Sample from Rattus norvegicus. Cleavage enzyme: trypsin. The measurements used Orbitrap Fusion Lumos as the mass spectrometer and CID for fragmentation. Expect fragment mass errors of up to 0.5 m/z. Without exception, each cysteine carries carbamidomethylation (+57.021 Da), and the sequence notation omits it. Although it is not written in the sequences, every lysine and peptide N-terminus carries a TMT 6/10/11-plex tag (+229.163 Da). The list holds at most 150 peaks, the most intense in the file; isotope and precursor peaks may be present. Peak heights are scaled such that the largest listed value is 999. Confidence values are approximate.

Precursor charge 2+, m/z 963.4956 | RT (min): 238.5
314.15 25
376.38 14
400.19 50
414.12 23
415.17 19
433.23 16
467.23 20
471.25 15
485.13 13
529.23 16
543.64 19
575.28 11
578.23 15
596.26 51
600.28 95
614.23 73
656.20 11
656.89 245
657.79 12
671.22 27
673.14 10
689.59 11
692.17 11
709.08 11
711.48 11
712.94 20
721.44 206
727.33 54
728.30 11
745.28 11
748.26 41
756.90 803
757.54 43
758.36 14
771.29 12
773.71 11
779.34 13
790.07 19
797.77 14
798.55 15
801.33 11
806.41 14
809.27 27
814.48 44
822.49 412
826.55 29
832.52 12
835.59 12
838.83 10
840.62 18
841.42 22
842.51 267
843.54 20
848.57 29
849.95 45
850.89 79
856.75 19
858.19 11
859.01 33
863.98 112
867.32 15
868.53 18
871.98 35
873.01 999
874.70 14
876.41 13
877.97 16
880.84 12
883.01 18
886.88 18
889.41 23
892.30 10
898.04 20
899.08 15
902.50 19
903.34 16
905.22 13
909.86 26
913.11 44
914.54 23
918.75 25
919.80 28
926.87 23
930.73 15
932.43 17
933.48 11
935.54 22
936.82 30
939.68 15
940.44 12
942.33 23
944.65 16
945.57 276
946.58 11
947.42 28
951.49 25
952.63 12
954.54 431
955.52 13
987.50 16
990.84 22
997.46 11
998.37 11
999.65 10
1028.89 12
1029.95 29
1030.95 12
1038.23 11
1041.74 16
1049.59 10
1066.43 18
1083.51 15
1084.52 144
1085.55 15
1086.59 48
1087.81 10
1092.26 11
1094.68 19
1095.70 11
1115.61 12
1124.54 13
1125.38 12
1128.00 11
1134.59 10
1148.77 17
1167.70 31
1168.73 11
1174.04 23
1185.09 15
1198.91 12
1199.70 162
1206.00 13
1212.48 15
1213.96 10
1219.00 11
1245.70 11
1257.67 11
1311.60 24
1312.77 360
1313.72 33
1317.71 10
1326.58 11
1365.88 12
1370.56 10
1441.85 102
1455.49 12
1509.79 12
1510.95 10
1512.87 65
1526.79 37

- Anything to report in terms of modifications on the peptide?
  Modifications to report: none.

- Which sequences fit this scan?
  1. AVAENQPFLIEAMTY | 0.99

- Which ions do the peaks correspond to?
  414.12 [y3+] | 614.23 [y5+] | 727.33 [y6+] | 1084.52 [y9+] | 1526.79 [y13+] | 400.19 [b2+] | 600.28 [b4+] | 842.51 [b6+] | 1086.59 [b8+] | 1199.70 [b9+] | 1312.77 [b10+] | 1441.85 [b11+] | 1512.87 [b12+] | 596.26 [y5-H2O+] | 814.48 [a6+] | 954.54 [precursor-H2O++] | 728.30 [y6+ 13C] | 843.54 [b6+ 13C] | 1085.55 [y9+ 13C] | 1313.72 [b10+ 13C]

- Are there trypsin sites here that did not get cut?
  No missed sites.

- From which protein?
  2-oxoisovalerate dehydrogenase subunit alpha, mitochondrial (Bckdha, P11960), residues 313 to 327.

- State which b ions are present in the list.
  b2, b4, b6, b8, b9, b10, b11 and b12.

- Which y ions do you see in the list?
  y3, y5, y6, y9 and y13.